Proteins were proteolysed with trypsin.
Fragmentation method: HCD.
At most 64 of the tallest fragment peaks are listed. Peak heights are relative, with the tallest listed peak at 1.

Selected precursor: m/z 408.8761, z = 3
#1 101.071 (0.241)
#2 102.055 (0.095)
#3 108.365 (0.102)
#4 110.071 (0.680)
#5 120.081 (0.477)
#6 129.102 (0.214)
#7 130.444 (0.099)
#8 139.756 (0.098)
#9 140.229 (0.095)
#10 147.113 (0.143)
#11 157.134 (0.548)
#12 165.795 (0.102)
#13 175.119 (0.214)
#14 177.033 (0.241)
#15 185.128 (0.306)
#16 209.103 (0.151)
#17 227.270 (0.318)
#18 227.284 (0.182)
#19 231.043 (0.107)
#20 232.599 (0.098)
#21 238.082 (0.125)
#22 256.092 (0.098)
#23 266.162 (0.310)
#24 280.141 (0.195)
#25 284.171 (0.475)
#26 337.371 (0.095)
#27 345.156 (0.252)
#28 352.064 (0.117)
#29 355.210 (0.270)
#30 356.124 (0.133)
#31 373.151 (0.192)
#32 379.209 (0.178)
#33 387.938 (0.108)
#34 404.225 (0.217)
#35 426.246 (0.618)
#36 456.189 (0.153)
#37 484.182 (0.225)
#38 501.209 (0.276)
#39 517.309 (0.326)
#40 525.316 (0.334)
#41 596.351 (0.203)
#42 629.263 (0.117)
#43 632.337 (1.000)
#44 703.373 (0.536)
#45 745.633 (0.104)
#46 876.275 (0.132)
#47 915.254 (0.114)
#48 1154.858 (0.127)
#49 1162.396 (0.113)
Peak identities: 147.113 [y1 +K]; 284.171 [y2 +H]; 355.210 [y3 +A]; 426.246 [y4 +A]; 525.316 [y5 +V]; 596.351 [y6 +A]; 373.151 [b4]; 501.209 [b5 +Q]; 629.263 [b6 +Q]; 129.102 [y1-H2O]; 266.162 [y2-H2O]; 484.182 [b5-NH3]; 345.156 [a4]; 280.141 [int. AAH]; 379.209 [int. VAAH]; 101.071 [Imm-Q]; 110.071 [Imm-H]; 120.081 [Imm-F]
Best candidate: GE(-h2o)GFQQAVAAHK [probable, 85%]
Mods: dehydration on E2; Chemical formula: C54H81N17O16; Explained intensity: 46%; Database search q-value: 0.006; Neutral mass: 1223.606 Da; Order taken from the database: G1-F4